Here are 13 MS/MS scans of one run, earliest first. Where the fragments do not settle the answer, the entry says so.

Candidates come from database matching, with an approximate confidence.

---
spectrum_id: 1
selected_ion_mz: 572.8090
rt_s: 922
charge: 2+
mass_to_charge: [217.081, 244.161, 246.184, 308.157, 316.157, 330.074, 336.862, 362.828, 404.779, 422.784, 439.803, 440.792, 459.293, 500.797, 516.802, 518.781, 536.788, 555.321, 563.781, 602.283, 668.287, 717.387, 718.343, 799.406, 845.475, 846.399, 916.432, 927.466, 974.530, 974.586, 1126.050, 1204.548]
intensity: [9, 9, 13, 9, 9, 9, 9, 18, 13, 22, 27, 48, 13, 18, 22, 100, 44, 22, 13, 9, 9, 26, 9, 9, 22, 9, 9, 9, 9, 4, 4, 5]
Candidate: VAEKEEIQAK
Estimated probability: 85%
PTMs: none; Monoisotopic mass: 1143.6136 Da; Intensity explained: 16%; Cleavages seen: 6 of 9; Order not fixed by the main ion series: V1-A2, A9-K10
Labelled peaks:
459.293: y4
717.387: y6
799.406: b7
845.475: y7
927.466: b8
974.530: y8

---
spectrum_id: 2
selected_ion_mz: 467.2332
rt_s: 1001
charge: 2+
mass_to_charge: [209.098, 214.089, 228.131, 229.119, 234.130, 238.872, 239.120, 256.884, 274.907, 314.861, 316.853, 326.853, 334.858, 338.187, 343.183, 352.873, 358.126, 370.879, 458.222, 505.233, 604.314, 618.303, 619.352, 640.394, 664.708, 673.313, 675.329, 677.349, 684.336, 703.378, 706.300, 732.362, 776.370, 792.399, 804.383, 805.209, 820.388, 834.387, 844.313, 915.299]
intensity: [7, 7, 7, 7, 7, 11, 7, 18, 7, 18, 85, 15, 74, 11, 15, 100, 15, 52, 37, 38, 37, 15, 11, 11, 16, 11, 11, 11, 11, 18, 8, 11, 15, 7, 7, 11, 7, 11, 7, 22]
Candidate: unidentified

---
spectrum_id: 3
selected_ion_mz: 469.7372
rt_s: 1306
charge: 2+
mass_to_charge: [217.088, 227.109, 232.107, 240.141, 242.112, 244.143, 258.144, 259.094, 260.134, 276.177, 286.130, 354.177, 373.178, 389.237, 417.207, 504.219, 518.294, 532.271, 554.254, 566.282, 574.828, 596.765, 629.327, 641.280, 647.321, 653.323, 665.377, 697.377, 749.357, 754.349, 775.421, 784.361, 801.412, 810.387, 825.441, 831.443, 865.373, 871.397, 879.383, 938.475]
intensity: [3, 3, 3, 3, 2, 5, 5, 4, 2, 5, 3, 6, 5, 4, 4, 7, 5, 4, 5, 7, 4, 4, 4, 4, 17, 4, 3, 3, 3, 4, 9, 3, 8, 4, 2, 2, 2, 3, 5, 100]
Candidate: none found

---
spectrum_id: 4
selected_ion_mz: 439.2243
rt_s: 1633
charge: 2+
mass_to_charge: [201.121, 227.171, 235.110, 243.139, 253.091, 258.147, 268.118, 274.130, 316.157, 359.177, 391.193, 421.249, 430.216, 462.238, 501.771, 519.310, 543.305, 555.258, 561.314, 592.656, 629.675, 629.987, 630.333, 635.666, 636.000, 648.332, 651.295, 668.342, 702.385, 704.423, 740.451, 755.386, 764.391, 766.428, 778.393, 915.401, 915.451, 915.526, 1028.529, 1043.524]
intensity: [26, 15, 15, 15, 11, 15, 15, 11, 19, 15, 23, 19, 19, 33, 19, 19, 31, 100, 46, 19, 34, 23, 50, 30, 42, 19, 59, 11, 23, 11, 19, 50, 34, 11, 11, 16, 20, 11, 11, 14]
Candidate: none found

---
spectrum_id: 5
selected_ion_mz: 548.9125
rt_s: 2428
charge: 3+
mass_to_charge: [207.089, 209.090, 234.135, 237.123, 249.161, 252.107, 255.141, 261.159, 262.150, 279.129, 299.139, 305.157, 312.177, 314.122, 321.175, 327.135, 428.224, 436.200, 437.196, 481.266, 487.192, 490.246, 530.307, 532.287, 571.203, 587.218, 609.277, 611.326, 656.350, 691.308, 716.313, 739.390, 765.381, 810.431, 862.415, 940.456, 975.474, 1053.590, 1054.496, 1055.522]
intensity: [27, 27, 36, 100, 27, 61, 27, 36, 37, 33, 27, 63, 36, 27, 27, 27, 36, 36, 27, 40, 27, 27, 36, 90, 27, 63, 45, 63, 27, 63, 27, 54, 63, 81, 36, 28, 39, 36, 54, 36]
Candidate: YTYYDEAQGEIHR
Estimated probability: 95%
PTMs: none; Monoisotopic mass: 1643.7216 Da; Intensity explained: 27%; Cleavages seen: 6 of 12; Order not fixed by the main ion series: Y1-Y3, D5-E6, G9-I11, H12-R13
Labelled peaks:
237.123: a2
312.177: y2
571.203: internal YYDE
609.277: y10(2+)
611.326: y5
739.390: y6
810.431: y7
1054.496: y9

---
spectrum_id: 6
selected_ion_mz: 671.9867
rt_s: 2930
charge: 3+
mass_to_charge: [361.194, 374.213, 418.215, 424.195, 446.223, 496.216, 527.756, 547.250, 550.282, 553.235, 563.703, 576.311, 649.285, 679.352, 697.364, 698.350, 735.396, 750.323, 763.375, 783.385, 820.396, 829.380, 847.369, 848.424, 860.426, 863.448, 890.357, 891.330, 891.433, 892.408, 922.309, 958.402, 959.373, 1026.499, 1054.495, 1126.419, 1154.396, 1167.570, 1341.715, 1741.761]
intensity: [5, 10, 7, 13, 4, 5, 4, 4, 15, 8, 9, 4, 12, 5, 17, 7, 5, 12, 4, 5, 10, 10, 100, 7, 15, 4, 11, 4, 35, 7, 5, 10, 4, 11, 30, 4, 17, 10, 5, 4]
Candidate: unidentified

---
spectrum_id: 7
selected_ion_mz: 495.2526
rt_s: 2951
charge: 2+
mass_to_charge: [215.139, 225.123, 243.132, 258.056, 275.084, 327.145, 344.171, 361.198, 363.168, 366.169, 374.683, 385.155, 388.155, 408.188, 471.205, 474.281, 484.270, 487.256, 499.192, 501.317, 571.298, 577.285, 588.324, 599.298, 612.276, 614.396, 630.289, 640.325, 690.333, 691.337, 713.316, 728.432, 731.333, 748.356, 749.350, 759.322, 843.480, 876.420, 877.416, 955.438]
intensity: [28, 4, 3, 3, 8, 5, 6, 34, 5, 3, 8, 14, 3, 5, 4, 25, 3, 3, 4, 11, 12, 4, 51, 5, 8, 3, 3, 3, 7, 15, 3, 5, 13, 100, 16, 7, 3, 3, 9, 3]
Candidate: not identified

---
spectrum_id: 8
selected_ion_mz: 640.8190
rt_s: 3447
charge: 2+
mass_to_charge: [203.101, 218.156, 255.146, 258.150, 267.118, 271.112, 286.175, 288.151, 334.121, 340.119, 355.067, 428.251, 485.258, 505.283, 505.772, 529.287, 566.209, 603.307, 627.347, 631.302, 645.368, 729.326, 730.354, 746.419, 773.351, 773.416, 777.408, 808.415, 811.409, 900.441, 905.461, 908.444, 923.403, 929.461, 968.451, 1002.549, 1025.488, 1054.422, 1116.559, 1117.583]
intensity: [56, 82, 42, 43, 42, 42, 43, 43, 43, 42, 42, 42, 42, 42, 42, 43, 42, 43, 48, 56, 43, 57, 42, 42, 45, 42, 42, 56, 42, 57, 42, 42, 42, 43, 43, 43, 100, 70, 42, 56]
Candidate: unidentified

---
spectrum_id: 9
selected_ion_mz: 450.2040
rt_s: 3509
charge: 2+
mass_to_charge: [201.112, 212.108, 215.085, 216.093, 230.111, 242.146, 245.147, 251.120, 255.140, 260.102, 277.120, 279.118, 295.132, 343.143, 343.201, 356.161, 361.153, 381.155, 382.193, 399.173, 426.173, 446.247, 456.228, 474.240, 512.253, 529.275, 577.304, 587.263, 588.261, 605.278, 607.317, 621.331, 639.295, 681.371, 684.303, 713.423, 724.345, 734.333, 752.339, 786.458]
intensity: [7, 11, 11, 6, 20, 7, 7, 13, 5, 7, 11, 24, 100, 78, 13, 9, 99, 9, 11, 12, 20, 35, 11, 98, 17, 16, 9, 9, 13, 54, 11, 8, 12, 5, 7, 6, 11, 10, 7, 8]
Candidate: no peptide assigned

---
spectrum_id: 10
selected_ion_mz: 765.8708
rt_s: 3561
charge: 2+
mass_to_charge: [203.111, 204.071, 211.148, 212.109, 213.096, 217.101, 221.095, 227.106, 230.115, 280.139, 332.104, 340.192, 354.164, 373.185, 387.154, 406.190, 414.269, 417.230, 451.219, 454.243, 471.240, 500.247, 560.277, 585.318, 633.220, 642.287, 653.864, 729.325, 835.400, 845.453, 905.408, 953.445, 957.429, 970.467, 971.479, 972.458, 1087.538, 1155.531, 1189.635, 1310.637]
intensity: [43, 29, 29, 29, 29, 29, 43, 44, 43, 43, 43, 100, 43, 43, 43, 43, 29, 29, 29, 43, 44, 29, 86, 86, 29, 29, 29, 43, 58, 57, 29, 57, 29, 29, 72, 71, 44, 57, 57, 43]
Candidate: LETQLQEEPIEMA
Estimated probability: 60%
Labelled peaks:
221.095: y2
560.277: y5
585.318: b5
953.445: b8-H2O
971.479: b8
1310.637: b11

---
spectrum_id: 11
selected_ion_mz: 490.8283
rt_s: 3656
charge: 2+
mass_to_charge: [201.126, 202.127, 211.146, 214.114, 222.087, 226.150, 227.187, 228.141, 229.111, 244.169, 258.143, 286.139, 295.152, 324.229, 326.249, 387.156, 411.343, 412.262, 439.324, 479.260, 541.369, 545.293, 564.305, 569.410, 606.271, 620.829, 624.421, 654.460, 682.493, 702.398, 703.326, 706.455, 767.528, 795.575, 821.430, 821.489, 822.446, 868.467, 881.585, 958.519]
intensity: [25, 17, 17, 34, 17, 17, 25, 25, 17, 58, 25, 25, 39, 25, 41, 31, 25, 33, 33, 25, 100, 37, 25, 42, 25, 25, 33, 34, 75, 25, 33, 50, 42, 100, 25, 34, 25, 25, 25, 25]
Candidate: NAIIVLIPK
Estimated probability: 80%
Labelled peaks:
244.169: y2
326.249: internal IIV
412.262: b4
569.410: y5
624.421: b6
682.493: y6
795.575: y7

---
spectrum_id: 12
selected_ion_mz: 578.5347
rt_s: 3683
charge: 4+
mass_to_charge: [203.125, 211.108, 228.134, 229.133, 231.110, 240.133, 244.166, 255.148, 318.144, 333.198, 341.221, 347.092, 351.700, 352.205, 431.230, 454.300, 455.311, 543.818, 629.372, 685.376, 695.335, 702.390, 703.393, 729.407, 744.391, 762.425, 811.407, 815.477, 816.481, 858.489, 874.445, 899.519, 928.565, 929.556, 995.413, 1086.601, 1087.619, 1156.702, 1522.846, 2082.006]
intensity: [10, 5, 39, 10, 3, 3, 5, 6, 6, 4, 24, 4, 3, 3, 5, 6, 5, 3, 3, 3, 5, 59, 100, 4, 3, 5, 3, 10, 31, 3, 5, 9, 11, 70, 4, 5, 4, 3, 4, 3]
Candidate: MVAC(cam)DIKDEYPNIGKPFWK
Estimated probability: 40%
Labelled peaks:
203.125: a2
333.198: y2
543.818: y9(2+)
762.425: y6
811.407: y13(2+)
858.489: y7-NH3
1086.601: y9

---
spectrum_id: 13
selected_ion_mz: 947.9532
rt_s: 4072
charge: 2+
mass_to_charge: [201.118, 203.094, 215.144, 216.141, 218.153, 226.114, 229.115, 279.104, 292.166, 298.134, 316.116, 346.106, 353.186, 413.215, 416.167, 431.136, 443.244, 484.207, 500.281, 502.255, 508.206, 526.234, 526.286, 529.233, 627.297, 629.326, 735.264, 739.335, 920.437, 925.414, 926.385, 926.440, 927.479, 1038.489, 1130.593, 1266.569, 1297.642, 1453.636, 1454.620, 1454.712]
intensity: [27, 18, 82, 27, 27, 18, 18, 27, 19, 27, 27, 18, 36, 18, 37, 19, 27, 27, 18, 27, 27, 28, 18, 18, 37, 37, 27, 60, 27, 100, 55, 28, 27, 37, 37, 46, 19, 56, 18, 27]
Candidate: TIVEGEDLLWNDYEAK
Estimated probability: 90%
PTMs: none; Monoisotopic mass: 1893.8996 Da; Intensity explained: 33%; Cleavages seen: 8 of 15; Order not fixed by the main ion series: T1-I2, V3-E4, D7-L8, N11-E14, A15-K16
Labelled peaks:
215.144: b2
218.153: y2
316.116: internal EGE
443.244: b4
500.281: b5
629.326: b6
739.335: y6
925.414: y7
1038.489: y8

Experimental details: The sample is from Oncorhynchus mykiss. Conditions of this sample: material: posterior intestinal mucosa; treatment: Yersinia ruckeri biotype 2 (A7959-11) bath exposure; time: 3 days post exposure; extract: FASP tryptic digest. Digest: trypsin. What were the spectra measured on? TripleTOF 5600.